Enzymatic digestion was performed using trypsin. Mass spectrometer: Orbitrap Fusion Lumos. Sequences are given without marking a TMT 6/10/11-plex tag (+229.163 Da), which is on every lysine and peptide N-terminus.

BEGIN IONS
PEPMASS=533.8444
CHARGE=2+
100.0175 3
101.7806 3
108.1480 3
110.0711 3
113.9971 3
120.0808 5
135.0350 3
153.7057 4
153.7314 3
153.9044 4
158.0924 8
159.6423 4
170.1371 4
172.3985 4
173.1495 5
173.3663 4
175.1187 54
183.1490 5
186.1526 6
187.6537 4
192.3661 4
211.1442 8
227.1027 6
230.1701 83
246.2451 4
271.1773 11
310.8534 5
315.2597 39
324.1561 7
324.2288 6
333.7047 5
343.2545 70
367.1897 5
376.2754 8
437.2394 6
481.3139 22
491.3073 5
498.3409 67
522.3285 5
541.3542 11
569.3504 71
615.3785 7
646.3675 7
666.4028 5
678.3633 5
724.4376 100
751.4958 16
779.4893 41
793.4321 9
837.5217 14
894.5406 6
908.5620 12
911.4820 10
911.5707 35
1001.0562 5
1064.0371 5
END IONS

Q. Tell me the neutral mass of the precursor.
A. The expression (m/z − 1.00728) × 2 evaluates to 1065.674 Da.

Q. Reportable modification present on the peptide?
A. Modifications to report: none.

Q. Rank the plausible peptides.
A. LPEPLLR
Reliability: fairly high, 90%

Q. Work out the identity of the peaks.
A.
y6: 724.4376
intact tag: 230.1701
b3: 569.3504
b1: 343.2545
y4: 498.3409
y1: 175.1187
b5: 779.4893
a1: 315.2597
y4-NH3: 481.3139
a5: 751.4958
a3: 541.3542
y2-NH3: 271.1773
y1-NH3: 158.0924
internal-PL: 211.1442
internal-PEP: 324.1561
internal-PE: 227.1027
internal-PLL: 324.2288
internal-PEPL: 437.2394
b4: 666.4028
internal-PL-CO: 183.1490